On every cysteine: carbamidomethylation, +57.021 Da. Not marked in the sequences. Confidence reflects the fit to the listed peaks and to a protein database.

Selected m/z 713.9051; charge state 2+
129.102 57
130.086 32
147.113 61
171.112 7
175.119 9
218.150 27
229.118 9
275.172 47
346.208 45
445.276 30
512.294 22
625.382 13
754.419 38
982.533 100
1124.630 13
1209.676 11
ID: RANAVLELDVAGAK
ID confidence: secure, 99%
Molecular formula: C61H107N19O20; Monoisotopic mass: 1425.7940 Da; Precursor error: +1.2 ppm; Backbone bonds with an ion: 8 of 13; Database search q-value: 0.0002; Measured neutral mass: 1425.796 Da
Identified fragments:
129.102	y1-H2O
130.086	y1-NH3
147.113	y1
171.112	internal-AV
218.150	y2
229.118	internal-LD
275.172	y3
346.208	y4
445.276	y5
512.294	b5
625.382	b6
754.419	b7
982.533	b9
1209.676	b12

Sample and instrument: Taxon: Microbacterium sp. LEw-1055. Proteins separated by SDS-PAGE, bands sliced and digested with trypsin; peptides analysed by nanoLC-MS/MS on a Q Exactive HF with a 180-min gradient. The digest was prepared with trypsin. Mass spectrometer: Q Exactive HF.